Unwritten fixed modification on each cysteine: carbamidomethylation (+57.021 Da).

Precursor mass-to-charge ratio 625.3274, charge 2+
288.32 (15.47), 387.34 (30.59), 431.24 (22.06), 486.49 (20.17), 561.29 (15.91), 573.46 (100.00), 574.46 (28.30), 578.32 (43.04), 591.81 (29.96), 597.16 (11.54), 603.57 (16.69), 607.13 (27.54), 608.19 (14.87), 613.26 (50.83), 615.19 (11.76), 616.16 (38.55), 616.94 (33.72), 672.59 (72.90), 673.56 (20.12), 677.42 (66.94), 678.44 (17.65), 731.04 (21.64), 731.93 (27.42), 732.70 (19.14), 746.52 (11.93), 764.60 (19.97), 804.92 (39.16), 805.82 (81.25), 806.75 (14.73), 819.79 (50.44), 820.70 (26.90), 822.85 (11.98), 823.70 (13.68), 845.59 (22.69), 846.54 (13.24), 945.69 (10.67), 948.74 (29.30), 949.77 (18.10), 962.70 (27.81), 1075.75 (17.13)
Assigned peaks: 288.32 y2 +IR | 387.34 y3 +V | 486.49 y4 +V | 573.46 y5 +S | 672.59 y6 +V | 819.79 y7 +F | 948.74 y8 +E | 431.24 b4 | 578.32 b5 +F | 677.42 b6 +V | 764.60 b7 +S | 962.70 b9 +VV | 1075.75 b10 +I | 746.52 b7-H2O | 845.59 b8-H2O | 616.16 precursor-H2O^2 | 574.46 y5 M+1 | 673.56 y6 M+1 | 678.44 b6 M+1 | 820.70 y7 M+1 | 846.54 b8-H2O M+1 | 949.77 y8 M+1
ID: DGEEFVSVVIR 99%
PTMs: none | Elemental formula: C55H88N14O19 | Calculated mass: 1248.6350 Da | Observed mass: 1248.640 Da | Order not shown by the fragments: D1-E3

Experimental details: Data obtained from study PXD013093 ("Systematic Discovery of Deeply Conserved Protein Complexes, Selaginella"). The biological source of the sample is Selaginella moellendorffii. Sample details: run type: fraction series; material: green tissue; extract: native protein extract, size exclusion chromatography; fraction: SEC fraction 30. The protein sample was treated with trypsin for digestion. Which instrument? Orbitrap Fusion Lumos. Low-resolution MS/MS; allow 0.5 m/z on fragment masses.